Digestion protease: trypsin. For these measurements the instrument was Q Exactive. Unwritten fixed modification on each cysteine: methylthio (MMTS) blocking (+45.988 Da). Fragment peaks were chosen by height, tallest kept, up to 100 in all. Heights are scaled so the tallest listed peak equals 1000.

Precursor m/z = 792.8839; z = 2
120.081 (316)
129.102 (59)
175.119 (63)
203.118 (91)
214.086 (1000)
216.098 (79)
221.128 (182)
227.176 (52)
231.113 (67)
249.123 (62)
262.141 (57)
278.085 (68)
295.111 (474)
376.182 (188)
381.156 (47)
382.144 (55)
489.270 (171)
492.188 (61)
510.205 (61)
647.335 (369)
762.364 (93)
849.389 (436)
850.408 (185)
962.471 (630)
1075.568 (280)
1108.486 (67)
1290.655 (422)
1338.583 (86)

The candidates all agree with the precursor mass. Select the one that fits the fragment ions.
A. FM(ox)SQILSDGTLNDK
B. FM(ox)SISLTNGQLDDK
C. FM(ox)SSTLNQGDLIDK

Best fit: A

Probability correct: 99%
Peak identities: F immonium (120.081), y1-H2O (129.102), int SQ (216.098), int IL (227.176), b2-CH4SO (231.113), y2 (262.141), b2 (295.111), y3 (376.182), b3 (382.144), y4 (489.270), b4-H2O (492.188), b4 (510.205), y6 (647.335), y7 (762.364), y8 (849.389), y9 (962.471), y10 (1075.568), y12 (1290.655)